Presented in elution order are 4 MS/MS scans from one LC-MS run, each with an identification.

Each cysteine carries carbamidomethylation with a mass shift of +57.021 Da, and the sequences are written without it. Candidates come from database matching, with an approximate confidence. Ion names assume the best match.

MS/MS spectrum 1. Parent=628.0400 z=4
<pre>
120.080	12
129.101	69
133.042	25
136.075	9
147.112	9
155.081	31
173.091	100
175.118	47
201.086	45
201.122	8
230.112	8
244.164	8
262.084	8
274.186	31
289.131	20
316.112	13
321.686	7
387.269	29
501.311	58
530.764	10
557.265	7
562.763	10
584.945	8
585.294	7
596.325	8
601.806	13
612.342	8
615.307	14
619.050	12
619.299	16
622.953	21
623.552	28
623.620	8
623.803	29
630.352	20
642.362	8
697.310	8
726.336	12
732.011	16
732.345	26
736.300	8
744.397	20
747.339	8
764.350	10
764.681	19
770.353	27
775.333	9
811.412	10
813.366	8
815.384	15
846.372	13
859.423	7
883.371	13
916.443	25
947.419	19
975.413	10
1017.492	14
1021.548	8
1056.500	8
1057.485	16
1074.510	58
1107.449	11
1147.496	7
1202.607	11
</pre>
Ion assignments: 175.118 y1 +R | 274.186 y2 +V | 387.269 y3 +L | 501.311 y4 +N | 630.352 y5 +E | 744.397 y6 +N | 859.423 y7 +D | 916.443 y8 +G | 1017.492 y9 +T | 1074.510 y10 +G | 1202.607 y11 +K | 601.806 y11++ | 732.345 y13++ +TC | 732.011 y19+++ | 770.353 y20+++ +D | 813.366 y21+++ +E | 201.086 b2 +AE | 316.112 b3 +D | 585.294 b5 +LR | 815.384 b7 +TE | 975.413 b8 +C | 1147.496 b10 +AT | 883.371 b16++ | 612.342 y5-H2O | 1056.500 y10-H2O | 1057.485 y10-NH3 | 173.091 a2 | 947.419 a8 | 262.084 int(TC) | 289.131 int(CK) | 133.042 Imm-C(cam)
Peptide call: AEDLRTECATCKGTGDNENLVR - very high
Calculated mass: 2508.1333 Da

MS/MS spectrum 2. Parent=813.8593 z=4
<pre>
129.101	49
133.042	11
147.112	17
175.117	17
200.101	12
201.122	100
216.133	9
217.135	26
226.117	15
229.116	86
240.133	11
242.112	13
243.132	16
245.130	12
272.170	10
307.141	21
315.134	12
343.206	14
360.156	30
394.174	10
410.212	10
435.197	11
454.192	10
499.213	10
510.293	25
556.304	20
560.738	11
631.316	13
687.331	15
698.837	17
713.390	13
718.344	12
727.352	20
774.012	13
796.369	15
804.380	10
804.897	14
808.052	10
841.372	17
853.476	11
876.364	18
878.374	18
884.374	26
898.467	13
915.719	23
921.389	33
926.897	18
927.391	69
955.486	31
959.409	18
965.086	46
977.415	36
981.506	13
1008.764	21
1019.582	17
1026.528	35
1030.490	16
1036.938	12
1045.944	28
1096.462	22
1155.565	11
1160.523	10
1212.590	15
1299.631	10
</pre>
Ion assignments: 175.117 y1 +R | 560.738 y8++ | 876.364 y13++ | 926.897 y14++ +T | 977.415 y15++ +T | 1045.944 y16++ +H | 1096.462 y17++ +T | 1160.523 y18++ +K | 774.012 y18+++ | 841.372 y20+++ +SD | 884.374 y21+++ +E | 927.391 y22+++ +E | 965.086 y23+++ +L | 1008.764 y24+++ +M | 229.116 b2 +DL | 360.156 b3 +M | 1036.938 y16-H2O++ | 201.122 a2 | 217.135 int(LM-CO) | 243.132 int(LE) | 245.130 int(LM) | 133.042 Imm-C(cam)
Peptide call: DLMLEESDKTHTTKMENEECNEQRER - very high
Calculated mass: 3251.4129 Da

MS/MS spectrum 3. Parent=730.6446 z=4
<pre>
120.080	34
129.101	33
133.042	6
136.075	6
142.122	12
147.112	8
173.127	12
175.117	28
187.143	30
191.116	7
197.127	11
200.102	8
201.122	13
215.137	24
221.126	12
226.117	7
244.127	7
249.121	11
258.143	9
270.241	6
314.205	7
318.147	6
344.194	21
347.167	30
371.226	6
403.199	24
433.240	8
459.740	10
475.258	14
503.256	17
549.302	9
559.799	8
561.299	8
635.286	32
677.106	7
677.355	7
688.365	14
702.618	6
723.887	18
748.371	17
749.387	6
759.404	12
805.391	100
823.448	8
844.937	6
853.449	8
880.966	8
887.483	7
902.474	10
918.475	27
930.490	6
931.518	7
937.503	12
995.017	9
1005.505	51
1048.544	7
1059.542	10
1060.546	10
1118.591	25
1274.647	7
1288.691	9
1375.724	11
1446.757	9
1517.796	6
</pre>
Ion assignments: 175.117 y1 +R | 347.167 y3 +GD | 475.258 y4 +K | 635.286 y5 +C | 318.147 y5++ | 748.371 y6 +L | 805.391 y7 +G | 403.199 y7++ | 918.475 y8 +I | 459.740 y8++ | 1005.505 y9 +S | 503.256 y9++ | 1118.591 y10 +L | 559.799 y10++ | 1288.691 y12 +GL | 1375.724 y13 +S | 688.365 y13++ | 1446.757 y14 +A | 723.887 y14++ | 1517.796 y15 +A | 759.404 y15++ | 823.448 y16++ +K | 549.302 y16+++ | 880.966 y17++ +D | 930.490 y18++ +V | 995.017 y19++ +E | 1059.542 y20++ +E | 749.387 y21+++ +K | 853.449 y24+++ +AQL | 902.474 y25+++ +F | 677.106 y25++++ | 215.137 b2 +LT | 433.240 b4 +FA | 561.299 b5 +Q | 931.518 b8 +LKE | 1274.647 b11 +EVD | 844.937 b16++ | 197.127 b2-H2O | 344.194 b3-H2O | 187.143 a2 | 173.127 int(LS-CO) | 200.102 int(AQ) | 201.122 int(LS) | 221.126 int(TF-CO) | 244.127 int(DK) | 249.121 int(TF) | 258.143 int(KE) | 314.205 int(LLS) | 371.226 int(LKE) | 120.080 Imm-F | 133.042 Imm-C(cam) | 677.355 y25++++ M+1
Peptide call: LTFAQLKEEVDKAASGLLSIGLCKGDR - very high
Calculated mass: 2918.5535 Da

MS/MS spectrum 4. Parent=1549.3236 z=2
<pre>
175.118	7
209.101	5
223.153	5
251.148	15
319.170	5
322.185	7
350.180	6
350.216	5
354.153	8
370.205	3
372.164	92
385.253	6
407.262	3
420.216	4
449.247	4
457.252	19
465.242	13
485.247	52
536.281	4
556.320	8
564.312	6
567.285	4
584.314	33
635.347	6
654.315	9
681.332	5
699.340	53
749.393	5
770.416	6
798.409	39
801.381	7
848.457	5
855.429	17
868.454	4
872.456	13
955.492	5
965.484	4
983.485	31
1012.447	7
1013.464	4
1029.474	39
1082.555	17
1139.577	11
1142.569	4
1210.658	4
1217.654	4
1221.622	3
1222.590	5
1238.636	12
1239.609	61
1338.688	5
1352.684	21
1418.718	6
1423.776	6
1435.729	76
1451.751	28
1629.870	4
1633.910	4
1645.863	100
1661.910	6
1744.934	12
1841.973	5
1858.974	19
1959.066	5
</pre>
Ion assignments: 175.118 y1 +R | 319.170 y3 +GS | 420.216 y4 +T | 567.285 y5 +F | 654.315 y6 +S | 801.381 y7 +F | 1029.474 y9 +PM | 1239.609 y11 +PL | 1338.688 y12 +V | 1435.729 y13 +P | 1645.863 y15 +PI | 1744.934 y16 +V | 1858.974 y17 +N | 372.164 b3 +YAH | 485.247 b4 +L | 584.314 b5 +V | 699.340 b6 +D | 798.409 b7 +V | 855.429 b8 +G | 983.485 b9 +Q | 1082.555 b10 +V | 1139.577 b11 +G | 1238.636 b12 +V | 1352.684 b13 +N | 1451.751 b14 +V | 1012.447 y9-NH3 | 1222.590 y11-NH3 | 354.153 b3-H2O | 681.332 b6-H2O | 965.484 b9-H2O | 1221.622 b12-NH3 | 457.252 a4 | 556.320 a5 | 770.416 a7 | 955.492 a9 | 209.101 int(AH) | 223.153 int(HL-CO) | 251.148 int(HL) | 322.185 int(AHL) | 350.216 int(HLV) | 370.205 int(VGVN) | 407.262 int(VPIP) | 465.242 int(HLVD)
Peptide call: YAHLVDVGQVGVNVPIPVPLPMFSFTGSR picked at isotope +1 - high
Calculated mass: 3095.6266 Da

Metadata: Source species: Homo sapiens. Proteolysis was carried out with trypsin. Precursor fragmentation: HCD.